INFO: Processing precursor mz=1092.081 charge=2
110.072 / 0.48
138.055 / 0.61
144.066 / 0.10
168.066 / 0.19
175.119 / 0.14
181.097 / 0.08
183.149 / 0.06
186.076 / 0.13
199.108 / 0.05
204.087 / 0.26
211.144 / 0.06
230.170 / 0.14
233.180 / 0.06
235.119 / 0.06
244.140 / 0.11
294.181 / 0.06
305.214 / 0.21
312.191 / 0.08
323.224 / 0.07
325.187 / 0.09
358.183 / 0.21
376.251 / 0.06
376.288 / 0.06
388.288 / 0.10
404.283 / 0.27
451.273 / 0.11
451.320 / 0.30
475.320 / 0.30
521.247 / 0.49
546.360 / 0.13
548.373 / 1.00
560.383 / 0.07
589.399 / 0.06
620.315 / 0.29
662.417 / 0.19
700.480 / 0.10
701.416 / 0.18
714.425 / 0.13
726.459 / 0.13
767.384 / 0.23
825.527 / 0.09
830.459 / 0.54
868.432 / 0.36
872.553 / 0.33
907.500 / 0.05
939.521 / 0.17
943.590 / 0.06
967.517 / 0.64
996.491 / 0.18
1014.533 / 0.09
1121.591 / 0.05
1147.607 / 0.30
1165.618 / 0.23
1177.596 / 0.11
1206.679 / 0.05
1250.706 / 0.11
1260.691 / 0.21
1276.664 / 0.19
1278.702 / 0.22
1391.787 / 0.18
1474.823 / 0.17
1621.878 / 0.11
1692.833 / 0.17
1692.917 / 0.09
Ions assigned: 175.119 is y1; 305.214 is whole tag; 376.288 is a1; 404.283 is b1; 560.383 is b2; 714.425 is y6; 907.500 is b5; 1014.533 is y10; 1177.596 is y11; 1276.664 is y12
Proposed peptide: (+304.21)-VRPC(+47.98)VVYGGADIGQQIR
Estimated confidence: 40%
Precursor neutral mass: 2182.147 Da

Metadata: Biological source: Homo sapiens. Protease used: trypsin. For these measurements the instrument was Q Exactive HF-X. These are deconvoluted peaks, so an ion of higher charge, the precursor included, can appear at its 1+ m/z.